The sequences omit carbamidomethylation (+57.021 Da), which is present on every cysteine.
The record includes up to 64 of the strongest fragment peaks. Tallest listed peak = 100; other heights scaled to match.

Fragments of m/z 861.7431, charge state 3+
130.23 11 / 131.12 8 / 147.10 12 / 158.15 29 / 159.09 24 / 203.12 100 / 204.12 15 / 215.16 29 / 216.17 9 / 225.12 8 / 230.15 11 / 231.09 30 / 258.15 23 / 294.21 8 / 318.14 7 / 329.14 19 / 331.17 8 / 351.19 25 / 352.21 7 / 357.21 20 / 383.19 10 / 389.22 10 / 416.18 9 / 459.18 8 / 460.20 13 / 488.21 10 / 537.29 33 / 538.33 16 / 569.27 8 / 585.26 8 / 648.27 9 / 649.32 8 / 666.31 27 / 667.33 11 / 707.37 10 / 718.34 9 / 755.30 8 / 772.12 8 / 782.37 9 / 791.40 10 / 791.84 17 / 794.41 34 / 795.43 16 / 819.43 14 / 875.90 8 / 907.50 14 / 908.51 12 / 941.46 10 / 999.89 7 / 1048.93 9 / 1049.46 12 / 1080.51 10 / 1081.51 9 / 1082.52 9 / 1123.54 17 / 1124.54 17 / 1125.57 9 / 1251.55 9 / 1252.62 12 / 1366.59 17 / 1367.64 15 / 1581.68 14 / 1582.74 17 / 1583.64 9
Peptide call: MVSGIVDNWSQDQSEIKEWGFK
Probability: 0.99
Competing matches: -
Chemical formula: C115H171N29O37S | Calculated monoisotopic mass: 2582.2111 Da | Intensity explained: 60% | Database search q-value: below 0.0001 | Species: Trichodesmium erythraeum | Order taken from the database: M1-V2, G4-I5, V6-D7, N8-W9, S10-Q11, S14-E15
Assignments: a2 203.12, y6 794.41, y4 537.29, b2 231.09, y5 666.31, y3 351.19, immonium W 159.09, b4-H2O 357.21, y19-H2O(2+) 1124.54, y9 1123.54, y13 iso1 1582.74, y13(2+) 791.84, y11 1366.59, y6 iso1 795.43, y4 iso1 538.33, y11 iso1 1367.64, y7 907.50, y13 1581.68, a5 460.20, y1 147.10, y5 iso1 667.33, y15(2+) 941.46, b5 488.21, y17(2+) 1048.93, y10 1251.55, y5-H2O 648.27, y13-H2O(2+) 782.37, y2 294.21, b6-H2O 569.27, b3 318.14, y3 iso1 352.21

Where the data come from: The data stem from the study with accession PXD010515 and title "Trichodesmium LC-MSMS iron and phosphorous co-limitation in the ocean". The sample analysed here came from Trichodesmium erythraeum IMS101. Recorded for this sample: strain: IMS101. The enzyme used for digestion was trypsin. Data were collected on Orbitrap Fusion. Fragment masses are of low resolution, good to about 0.5 m/z.